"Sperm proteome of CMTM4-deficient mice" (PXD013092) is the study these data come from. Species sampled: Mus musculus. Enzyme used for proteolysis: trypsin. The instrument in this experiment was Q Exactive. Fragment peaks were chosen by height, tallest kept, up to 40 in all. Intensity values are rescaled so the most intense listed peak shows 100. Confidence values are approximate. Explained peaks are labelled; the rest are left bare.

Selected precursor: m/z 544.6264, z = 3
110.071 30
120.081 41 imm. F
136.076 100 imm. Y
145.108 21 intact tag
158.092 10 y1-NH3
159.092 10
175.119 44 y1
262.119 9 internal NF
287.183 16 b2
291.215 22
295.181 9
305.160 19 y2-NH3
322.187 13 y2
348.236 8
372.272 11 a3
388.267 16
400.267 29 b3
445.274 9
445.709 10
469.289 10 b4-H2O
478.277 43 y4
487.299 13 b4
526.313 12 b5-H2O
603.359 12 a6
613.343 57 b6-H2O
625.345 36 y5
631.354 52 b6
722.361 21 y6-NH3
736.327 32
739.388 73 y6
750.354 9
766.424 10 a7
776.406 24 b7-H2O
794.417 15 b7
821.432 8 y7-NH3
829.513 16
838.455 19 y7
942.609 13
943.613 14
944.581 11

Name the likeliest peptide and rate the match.
(+144.10)-AALSGSYVNFGVFR
Assignment confidence: 99%
Not ruled out: none

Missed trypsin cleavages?
None present.

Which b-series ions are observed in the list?
b2, b3, b4, b6 and b7.

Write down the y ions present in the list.
y1, y2, y4, y5, y6 and y7.

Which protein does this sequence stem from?
Exportin-7 (Xpo7, Q9EPK7), residues 841 to 854.